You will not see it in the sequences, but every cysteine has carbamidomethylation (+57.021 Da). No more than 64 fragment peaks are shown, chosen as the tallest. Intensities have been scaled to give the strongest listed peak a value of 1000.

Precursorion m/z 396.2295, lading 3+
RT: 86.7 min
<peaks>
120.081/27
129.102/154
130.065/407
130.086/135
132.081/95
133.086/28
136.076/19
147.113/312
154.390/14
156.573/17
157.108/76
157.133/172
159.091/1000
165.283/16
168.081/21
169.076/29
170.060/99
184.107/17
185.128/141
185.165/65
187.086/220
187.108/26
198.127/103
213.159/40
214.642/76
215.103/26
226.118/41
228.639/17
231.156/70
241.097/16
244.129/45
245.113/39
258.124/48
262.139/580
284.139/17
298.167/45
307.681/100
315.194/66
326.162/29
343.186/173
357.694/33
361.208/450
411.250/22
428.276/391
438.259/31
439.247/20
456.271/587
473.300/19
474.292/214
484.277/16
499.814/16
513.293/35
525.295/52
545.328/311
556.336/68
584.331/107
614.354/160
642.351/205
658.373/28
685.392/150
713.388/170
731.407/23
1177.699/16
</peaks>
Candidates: {"RWLWAIVDK": "confident"}
PTMs: none
Elemental formula: C58H87N15O12
Theoretical neutral mass: 1185.6659 Da
Error: +0.7 ppm
Source protein: HECT-type E3 ubiquitin transferase (LOC113492745, A0A7E5VD20)
Neutral mass: 1185.667 Da
Order not shown by the fragments: R1-W2
Fragment annotation: y1-H2O = 129.10 | y1-NH3 = 130.09 | y1 = 147.11 | int AI-CO = 157.13 | immonium W = 159.09 | int AI = 185.13 | int IV-CO = 185.17 | int VD-CO = 187.11 | int IV = 213.16 | int VD = 215.10 | b3++ = 228.64 | y2-H2O = 244.13 | y2-NH3 = 245.11 | int WA = 258.12 | y2 = 262.14 | a2 = 315.19 | b2-NH3 = 326.16 | b2 = 343.19 | y6-NH3++ = 357.69 | y3 = 361.21 | a3 = 428.28 | b3-H2O = 438.26 | b3-NH3 = 439.25 | b3 = 456.27 | y4 = 474.29 | y5 = 545.33 | a4 = 614.35 | b4 = 642.35 | a5 = 685.39 | b5 = 713.39 | y6 = 731.41

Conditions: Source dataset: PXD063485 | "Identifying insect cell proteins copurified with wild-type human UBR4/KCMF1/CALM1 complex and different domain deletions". Sampled organism(s): Trichoplusia ni. Recorded for this sample: strain: High Five cells; material: purified recombinant human UBR4/KCMF1/CALM1 complex with copurified insect proteins; extract: HisTrap affinity and size-exclusion purification. Protein digestion was performed with trypsin. Acquired on Orbitrap Exploris 480 with HCD.